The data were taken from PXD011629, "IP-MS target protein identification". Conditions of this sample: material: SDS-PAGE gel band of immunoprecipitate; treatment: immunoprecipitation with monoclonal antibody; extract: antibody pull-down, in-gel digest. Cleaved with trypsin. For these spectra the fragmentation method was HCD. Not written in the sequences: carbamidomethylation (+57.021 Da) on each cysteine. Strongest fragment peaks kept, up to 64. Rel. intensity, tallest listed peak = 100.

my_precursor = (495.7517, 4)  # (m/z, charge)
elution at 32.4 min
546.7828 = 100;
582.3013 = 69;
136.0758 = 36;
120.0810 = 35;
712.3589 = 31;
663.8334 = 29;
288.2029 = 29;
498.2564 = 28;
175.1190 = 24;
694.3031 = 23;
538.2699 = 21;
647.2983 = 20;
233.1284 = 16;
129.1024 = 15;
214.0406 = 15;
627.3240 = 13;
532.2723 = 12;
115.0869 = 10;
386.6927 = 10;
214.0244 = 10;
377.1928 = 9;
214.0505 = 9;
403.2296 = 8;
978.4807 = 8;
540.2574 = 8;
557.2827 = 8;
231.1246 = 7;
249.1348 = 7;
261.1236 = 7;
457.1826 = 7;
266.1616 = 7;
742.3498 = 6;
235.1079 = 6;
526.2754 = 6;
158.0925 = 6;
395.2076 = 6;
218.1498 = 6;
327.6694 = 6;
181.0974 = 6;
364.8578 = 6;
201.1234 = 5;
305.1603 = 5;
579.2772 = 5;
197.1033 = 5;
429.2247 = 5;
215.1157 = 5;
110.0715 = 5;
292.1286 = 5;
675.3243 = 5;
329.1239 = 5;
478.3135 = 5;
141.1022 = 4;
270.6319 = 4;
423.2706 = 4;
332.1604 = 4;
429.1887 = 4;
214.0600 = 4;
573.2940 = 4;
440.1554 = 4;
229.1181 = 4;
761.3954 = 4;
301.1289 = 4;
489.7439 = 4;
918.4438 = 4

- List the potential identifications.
  KHYQPYAPPRDFAAYR
Match confidence: 0.99

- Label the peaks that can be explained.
  imm H (110.0715), imm F (120.0810), imm Y (136.0758), y1-NH3 (158.0925), y1 (175.1190), b3++ (215.1157), int PY-CO (233.1284), int YA (235.1079), b2-NH3 (249.1348), int PY (261.1236), b2 (266.1616), b4-NH3++ (270.6319), int YQ (292.1286), int HY (301.1289), b5++ (327.6694), int PYA (332.1604), y9+++ (364.8578), int HYQ (429.1887), b3 (429.2247), y8-NH3++ (489.7439), y8++ (498.2564), y9-NH3++ (538.2699), b4-NH3 (540.2574), y9++ (546.7828), b4 (557.2827), y10-H2O++ (573.2940), y10++ (582.3013), y5 (627.3240), y11++ (663.8334), y12++ (712.3589), y6 (742.3498), y8-NH3 (978.4807)